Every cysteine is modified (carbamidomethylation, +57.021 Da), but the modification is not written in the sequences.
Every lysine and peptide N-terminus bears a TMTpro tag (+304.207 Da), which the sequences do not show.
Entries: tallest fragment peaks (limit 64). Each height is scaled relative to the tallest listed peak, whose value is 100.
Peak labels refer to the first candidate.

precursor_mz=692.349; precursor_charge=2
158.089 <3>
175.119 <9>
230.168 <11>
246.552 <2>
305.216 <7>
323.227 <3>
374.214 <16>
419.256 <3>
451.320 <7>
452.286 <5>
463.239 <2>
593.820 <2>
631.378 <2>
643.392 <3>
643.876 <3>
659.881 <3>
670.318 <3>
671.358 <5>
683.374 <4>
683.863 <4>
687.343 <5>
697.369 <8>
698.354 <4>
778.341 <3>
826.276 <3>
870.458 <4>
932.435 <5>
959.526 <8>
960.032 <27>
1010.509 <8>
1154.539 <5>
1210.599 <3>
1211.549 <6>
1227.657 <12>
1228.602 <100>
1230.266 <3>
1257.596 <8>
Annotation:
175.119 → y1 +R
374.214 → y3 +QA
687.343 → y6 +PTD
932.435 → y8 +MN
452.286 → b1 +F
697.369 → b3 +MN
1010.509 → b6 +PTD
158.089 → y1-NH3
670.318 → y6-NH3
305.216 → whole tag
Call: FMNPTDQAR, probability 0.99
PTMs: only the fixed ones; Molecular formula: C53[13C]7H95N15[15N]2O18S; Calculated monoisotopic mass: 1382.6937 Da; Explained intensity: 23%; Backbone bonds with an ion: 4 of 8

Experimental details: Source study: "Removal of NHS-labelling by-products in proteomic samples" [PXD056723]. The study's record names Homo sapiens and Bos taurus. The proteins had been digested by trypsin. Instrument used: Orbitrap Ascend. Fragmentation used: HCD.